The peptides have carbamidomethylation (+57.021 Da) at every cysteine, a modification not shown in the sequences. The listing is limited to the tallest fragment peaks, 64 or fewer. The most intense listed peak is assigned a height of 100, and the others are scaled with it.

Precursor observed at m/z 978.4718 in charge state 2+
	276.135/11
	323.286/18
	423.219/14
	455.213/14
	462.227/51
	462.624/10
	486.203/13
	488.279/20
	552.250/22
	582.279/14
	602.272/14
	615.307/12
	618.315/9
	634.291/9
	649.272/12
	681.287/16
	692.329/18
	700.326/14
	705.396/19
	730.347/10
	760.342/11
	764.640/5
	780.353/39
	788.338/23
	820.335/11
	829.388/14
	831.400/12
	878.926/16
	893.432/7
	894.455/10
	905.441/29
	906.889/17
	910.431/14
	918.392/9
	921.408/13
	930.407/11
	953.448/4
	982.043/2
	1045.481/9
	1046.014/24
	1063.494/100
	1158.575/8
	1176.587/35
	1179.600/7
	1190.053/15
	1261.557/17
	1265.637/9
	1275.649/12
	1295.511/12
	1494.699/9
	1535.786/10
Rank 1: FFQEEVIPHHTEWEK [firm]
Modifications: none; Chemical formula: C92H126N22O26; Calculated mass: 1954.9214 Da; Matched intensity: 45%; Backbone bonds with an ion: 8 of 14; From protein: Long-chain specific acyl-CoA dehydrogenase, mitochondrial (Acadl, P51174); Position in protein: 67-81; Neutral mass: 1954.929 Da; Residues whose order the peaks leave open: Q3-E4, P8-H9, T11-E12, W13-K15
Matched peaks:
	276.135/11 [int(FQ)]
	323.286/18 [?]
	423.219/14 [?]
	455.213/14 [?]
	462.227/51 [y(3)]
	462.624/10 [?]
	486.203/13 [?]
	488.279/20 [?]
	552.250/22 [b(4)]
	582.279/14 [?]
	602.272/14 [int(PHHTE)]
	615.307/12 [?]
	618.315/9 [?]
	634.291/9 [?]
	649.272/12 [?]
	681.287/16 [b(5)]
	692.329/18 [y(5)]
	700.326/14 [?]
	705.396/19 [?]
	730.347/10 [?]
	760.342/11 [?]
	764.640/5 [?]
	780.353/39 [b(6)]
	788.338/23 [?]
	820.335/11 [?]
	829.388/14 [y(6)]
	831.400/12 [y(13)++]
	878.926/16 [?]
	893.432/7 [b(7)]
	894.455/10 [?]
	905.441/29 [?]
	906.889/17 [?]
	910.431/14 [?]
	918.392/9 [?]
	921.408/13 [?]
	930.407/11 [?]
	953.448/4 [?]
	982.043/2 [?]
	1045.481/9 [y(8)-H2O]
	1046.014/24 [?]
	1063.494/100 [y(8)]
	1158.575/8 [y(9)-H2O]
	1176.587/35 [y(9)]
	1179.600/7 [?]
	1190.053/15 [?]
	1261.557/17 [?]
	1265.637/9 [?]
	1275.649/12 [y(10)]
	1295.511/12 [?]
	1494.699/9 [b(12)]
	1535.786/10 [?]

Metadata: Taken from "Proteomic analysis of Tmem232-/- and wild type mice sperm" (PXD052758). Source organism: Mus musculus. Conditions of this sample: material: sperm from caudal epididymis; time: 8 weeks old; multiplexed genotypes: Tmem232 knockout and wild type. The proteins had been digested by trypsin. The instrument in this experiment was timsTOF Pro. Note that fragments of known charge are reported as if singly charged.